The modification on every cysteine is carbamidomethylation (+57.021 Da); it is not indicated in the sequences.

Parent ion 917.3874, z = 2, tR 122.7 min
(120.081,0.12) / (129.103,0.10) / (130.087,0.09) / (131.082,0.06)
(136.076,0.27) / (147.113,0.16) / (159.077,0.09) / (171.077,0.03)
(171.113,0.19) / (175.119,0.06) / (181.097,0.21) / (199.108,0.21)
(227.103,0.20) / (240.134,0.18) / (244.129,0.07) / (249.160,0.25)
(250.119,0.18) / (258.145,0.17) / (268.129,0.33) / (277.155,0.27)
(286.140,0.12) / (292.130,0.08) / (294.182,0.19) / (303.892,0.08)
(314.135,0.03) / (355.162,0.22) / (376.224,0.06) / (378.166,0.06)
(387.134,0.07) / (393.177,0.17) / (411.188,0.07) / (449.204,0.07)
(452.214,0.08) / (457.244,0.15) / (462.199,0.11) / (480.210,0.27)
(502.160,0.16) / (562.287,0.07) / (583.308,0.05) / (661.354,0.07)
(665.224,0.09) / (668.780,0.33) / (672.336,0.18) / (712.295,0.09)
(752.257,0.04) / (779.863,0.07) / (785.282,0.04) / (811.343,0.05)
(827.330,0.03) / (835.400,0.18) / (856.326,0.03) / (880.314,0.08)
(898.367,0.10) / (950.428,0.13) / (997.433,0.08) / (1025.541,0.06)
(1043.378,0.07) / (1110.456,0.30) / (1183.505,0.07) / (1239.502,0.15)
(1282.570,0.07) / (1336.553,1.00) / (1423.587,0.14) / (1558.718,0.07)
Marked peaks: 147.113 [y1 +K], 294.182 [y2 +F], 457.244 [y3 +Y], 672.336 [y5 +SQ], 835.400 [y6 +Y], 950.428 [y7 +D], 1110.456 [y8 +C], 1239.502 [y9 +E], 1336.553 [y10 +P], 668.780 [y10^2+], 1423.587 [y11 +S], 712.295 [y11^2+], 811.343 [y13^2+ +PT], 411.188 [b4], 129.103 [y1-18], 130.087 [y1-17], 277.155 [y2-17], 292.130 [b3-18], 393.177 [b4-18], 480.210 [b5-18], 171.113 [internal-TP-28], 181.097 [internal-TP-18], 199.108 [internal-TP], 227.103 [internal-PE], 268.129 [internal-PTS-18], 286.140 [internal-PTS], 314.135 [internal-SPE], 387.134 [internal-PEC], 502.160 [internal-PECD], 665.224 [internal-PECDY], 752.257 [internal-PECDYS], 120.081 [immonium F], 136.076 [immonium Y]
Top hit: (pyro)-QTPTSPECDYSQYFK
Reliability: high
Formula: C81H112N18O29S
Bond coverage: 11 of 14
Residues whose order the peaks leave open: Q1-T2, P3-T4, S11-Q12

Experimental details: The sample comes from Homo sapiens. Recorded for this sample: material: stimulated saliva; extract: LysC and trypsin digest; method: nano-LC C18 reversed phase, Q Exactive HF, top12 DDA HCD. Proteins were digested with trypsin. Fragmentation used: HCD.